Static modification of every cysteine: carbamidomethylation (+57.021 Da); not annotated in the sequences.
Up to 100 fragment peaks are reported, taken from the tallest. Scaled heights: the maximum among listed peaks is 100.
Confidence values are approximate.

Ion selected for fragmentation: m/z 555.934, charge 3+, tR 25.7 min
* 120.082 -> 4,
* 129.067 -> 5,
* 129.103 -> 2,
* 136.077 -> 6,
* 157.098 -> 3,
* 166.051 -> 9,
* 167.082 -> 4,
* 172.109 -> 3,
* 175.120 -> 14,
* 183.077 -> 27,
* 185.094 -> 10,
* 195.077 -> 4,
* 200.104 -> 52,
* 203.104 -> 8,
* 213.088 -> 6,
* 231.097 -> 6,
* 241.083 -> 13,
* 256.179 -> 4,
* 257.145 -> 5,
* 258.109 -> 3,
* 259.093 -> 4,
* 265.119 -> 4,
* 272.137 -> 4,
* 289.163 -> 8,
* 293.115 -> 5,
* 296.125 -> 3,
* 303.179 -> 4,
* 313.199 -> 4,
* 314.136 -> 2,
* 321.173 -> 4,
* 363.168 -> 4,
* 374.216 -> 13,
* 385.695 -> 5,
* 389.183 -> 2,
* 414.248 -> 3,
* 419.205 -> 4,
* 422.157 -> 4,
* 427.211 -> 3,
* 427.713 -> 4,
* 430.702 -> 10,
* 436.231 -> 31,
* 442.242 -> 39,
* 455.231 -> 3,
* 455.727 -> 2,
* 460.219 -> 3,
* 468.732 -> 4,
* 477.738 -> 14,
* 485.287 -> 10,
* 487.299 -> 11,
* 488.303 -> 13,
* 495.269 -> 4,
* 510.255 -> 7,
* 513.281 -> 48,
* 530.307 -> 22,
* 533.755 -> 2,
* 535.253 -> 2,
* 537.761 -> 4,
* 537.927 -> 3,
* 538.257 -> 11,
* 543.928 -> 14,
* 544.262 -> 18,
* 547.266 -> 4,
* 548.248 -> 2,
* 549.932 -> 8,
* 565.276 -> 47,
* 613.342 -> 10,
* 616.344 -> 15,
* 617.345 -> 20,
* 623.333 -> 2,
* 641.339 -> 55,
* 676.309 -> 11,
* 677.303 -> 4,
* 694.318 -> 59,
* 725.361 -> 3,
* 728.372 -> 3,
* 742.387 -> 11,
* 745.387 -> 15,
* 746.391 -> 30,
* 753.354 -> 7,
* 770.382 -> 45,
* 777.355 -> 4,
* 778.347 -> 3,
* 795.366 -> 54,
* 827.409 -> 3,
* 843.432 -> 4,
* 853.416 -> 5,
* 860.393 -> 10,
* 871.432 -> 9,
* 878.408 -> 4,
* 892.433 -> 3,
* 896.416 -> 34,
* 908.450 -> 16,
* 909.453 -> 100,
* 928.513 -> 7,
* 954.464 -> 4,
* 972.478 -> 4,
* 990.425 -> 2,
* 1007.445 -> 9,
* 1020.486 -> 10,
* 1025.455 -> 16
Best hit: RVGEAQETTEEFNR (confidence 99%)
Elemental formula: C68H108N22O27
Share of listed intensity explained: 61%
Bonds covered: 12 of 13
Source protein: Cyclin-D1-binding protein 1 (CCNDBP1, O95273)
Residues the ladder does not order: R1-V2
Annotation: 120.082 = F immonium, 129.103 = int. VG-CO, 157.098 = int. VG, 172.109 = int. AQ-CO, 175.120 = y1, 185.094 = int. TT-H2O, 200.104 = int. AQ, 203.104 = int. TT, 213.088 = int. ET-H2O, 231.097 = int. ET, 241.083 = int. EE-H2O, 256.179 = b2, 257.145 = b5^2, 258.109 = int. QE, 259.093 = int. EE, 272.137 = y2-NH3, 289.163 = y2, 313.199 = b3, 321.173 = b6^2, 385.695 = b7^2, 389.183 = y6-H2O^2, 414.248 = a4, 419.205 = y3-NH3, 427.211 = b8-H2O^2, 436.231 = y3, 442.242 = b4, 477.738 = b9-H2O^2, 485.287 = a5, 495.269 = b5-H2O, 513.281 = b5, 547.266 = y4-H2O, 548.248 = y4-NH3, 549.932 = parent-H2O^3, 565.276 = y4, 613.342 = a6, 623.333 = b6-H2O, 641.339 = b6, 676.309 = y5-H2O, 677.303 = y11^2, 694.318 = y5, 742.387 = a7, 753.354 = b7-NH3, 770.382 = b7, 777.355 = y6-H2O, 778.347 = y6-NH3, 795.366 = y6, 843.432 = a8, 853.416 = b8-H2O, 871.432 = b8, 878.408 = y7-H2O, 896.416 = y7, 954.464 = b9-H2O, 972.478 = b9, 1007.445 = y8-H2O, 1025.455 = y8

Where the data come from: Sample from Homo sapiens. Ion dissociation was performed by HCD.